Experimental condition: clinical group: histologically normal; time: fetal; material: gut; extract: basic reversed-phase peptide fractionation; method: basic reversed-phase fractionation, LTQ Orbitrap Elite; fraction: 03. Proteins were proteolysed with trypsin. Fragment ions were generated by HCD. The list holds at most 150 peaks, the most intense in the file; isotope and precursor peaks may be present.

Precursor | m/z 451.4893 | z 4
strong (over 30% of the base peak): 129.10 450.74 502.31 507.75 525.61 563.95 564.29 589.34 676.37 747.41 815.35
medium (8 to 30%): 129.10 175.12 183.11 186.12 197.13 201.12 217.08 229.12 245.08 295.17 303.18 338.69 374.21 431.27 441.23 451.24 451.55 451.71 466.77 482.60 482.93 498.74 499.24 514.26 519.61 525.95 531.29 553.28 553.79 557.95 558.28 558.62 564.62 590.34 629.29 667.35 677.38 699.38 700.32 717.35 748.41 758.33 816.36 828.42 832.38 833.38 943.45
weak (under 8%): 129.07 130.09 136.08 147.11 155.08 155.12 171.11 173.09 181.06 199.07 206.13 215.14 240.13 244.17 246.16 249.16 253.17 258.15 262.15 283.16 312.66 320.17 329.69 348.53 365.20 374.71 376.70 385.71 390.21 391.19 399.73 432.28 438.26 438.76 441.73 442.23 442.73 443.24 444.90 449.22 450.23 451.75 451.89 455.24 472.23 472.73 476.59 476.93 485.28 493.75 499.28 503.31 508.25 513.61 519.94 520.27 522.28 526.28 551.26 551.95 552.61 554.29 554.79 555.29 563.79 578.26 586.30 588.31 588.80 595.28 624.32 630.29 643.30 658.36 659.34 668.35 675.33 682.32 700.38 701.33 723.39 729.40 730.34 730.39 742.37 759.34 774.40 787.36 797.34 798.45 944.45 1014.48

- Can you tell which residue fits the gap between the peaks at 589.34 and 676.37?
  The gap equals 87.03 and corresponds to serine (S), which has a residue mass of 87.03.

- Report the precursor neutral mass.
  1801.928 Da = 4 × (m/z − 1.00728).

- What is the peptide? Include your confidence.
  LDELRDEGKASSAKQR
Confidence in the match: 0.99
Next best: none

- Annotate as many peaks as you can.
  - 676.37: y6
- 563.95: y15^3
- 747.41: y7
- 564.29: y15^3 iso1
- 589.34: y5
- 525.61: y14^3
- 502.31: y4
- 374.21: y7^2
- 175.12: y1
- 525.95: y14^3 iso1
- 338.69: y6^2
- 217.08: int. DE-CO
- 431.27: y3
- 748.41: y7 iso1
- 677.38: y6 iso1
- 482.60: y13^3
- 303.18: y2
- 245.08: int. DE
- 564.62: y15^3 iso2
- 201.12: a2
- 514.26: int. DELR
- 229.12: b2
- 186.12: int. GK
- 482.93: y13^3 iso1
- 466.77: y9^2
- 295.17: y5^2
- 531.29: y10^2
- 590.34: y5 iso1
- 659.34: y6-NH3
- 723.39: y13^2
- 374.71: y7^2 iso1
- 729.40: y7-H2O
- 522.28: y10-H2O^2
- 742.37: b6
- 444.90: y12^3
- 329.69: y6-H2O^2
- 526.28: y14^3 iso2
- 438.26: y8^2
- 730.39: y7-NH3
- 365.20: y7-H2O^2
- 432.28: y3 iso1
- 588.80: y11^2
- 503.31: y4 iso1
- 438.76: y8^2 iso1
- 485.28: y4-NH3